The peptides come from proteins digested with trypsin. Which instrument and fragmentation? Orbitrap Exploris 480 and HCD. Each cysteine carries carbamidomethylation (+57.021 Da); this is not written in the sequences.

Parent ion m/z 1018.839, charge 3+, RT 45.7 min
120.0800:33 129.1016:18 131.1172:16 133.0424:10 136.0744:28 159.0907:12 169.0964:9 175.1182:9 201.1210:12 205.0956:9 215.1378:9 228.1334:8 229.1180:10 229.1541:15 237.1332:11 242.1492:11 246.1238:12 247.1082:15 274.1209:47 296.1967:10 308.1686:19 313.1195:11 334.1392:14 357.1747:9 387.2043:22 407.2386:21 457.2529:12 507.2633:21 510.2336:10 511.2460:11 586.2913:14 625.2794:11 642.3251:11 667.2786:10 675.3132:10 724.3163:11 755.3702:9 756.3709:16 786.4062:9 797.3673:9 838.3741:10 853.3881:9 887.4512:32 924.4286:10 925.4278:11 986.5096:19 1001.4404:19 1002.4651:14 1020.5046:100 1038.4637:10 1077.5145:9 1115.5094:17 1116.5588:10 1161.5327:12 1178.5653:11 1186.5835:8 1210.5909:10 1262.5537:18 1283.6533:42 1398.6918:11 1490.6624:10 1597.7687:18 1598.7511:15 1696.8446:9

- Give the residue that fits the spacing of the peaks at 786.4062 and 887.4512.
  Measured gap 101.0450 versus residue mass 101.0477: a match to threonine (T).

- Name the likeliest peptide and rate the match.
  ICLFTVSDDGHLVAQDPAEVTTVEGAGPR
Posterior probability: 99%
Not ruled out: nothing close

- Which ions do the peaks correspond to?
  {"120.08": "immonium F", "133.04": "immonium C(cam)", "175.12": "y(1)+", "246.12": "a(2)+", "274.12": "b(2)+", "308.17": "internal GHL", "357.17": "internal VEGA", "387.20": "b(3)+", "407.24": "internal GHLV", "457.25": "y(5)+", "586.29": "y(6)+", "642.33": "y(13)++", "755.37": "y(15)-NH3++", "786.41": "y(8)+", "887.45": "y(9)+", "986.51": "y(10)+", "1186.58": "y(12)+", "1210.59": "y(24)++", "1283.65": "y(13)+", "1398.69": "y(14)+", "1597.77": "y(16)+", "1696.84": "y(17)+"}